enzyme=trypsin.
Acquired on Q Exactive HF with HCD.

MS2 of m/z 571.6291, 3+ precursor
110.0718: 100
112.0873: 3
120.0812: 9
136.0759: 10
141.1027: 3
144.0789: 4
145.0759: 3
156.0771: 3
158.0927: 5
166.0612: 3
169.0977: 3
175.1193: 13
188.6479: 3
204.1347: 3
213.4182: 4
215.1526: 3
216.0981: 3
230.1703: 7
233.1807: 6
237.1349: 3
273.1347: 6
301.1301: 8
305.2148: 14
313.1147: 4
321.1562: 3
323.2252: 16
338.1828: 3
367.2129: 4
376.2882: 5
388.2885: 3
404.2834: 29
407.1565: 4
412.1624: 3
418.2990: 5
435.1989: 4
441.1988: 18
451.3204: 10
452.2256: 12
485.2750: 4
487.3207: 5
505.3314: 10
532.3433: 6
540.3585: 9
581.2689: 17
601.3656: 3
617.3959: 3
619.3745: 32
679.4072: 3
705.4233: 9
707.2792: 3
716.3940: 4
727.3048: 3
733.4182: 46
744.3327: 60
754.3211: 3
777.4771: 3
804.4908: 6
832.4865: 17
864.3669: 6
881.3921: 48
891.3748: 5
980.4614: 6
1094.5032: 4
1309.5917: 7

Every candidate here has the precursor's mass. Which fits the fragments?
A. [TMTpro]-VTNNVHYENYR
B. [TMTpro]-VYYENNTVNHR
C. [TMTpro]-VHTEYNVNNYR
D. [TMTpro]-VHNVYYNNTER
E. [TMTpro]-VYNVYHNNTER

[TMTpro]-VTNNVHYENYR, candidate A.

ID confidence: near certain
Matched peaks:
Imm-H 110.0718
Imm-R-NH3 112.0873
Imm-Y 136.0759
y1-NH3 158.0927
y1 175.1193
int TN 216.0981
int VH 237.1349
int HY-CO 273.1347
int HY 301.1301
intact tag 305.2148
y2-NH3 321.1562
y2 338.1828
a1 376.2882
b1 404.2834
int YEN 407.1565
y3-NH3 435.1989
y6^2 441.1988
y3 452.2256
b6^2 485.2750
b2-H2O 487.3207
b2 505.3314
y4 581.2689
b3-H2O 601.3656
b3 619.3745
a4 705.4233
b4-NH3 716.3940
y5-NH3 727.3048
b4 733.4182
y5 744.3327
a5 804.4908
b5 832.4865
y6-NH3 864.3669
y6 881.3921
y7 980.4614
y8 1094.5032
y10 1309.5917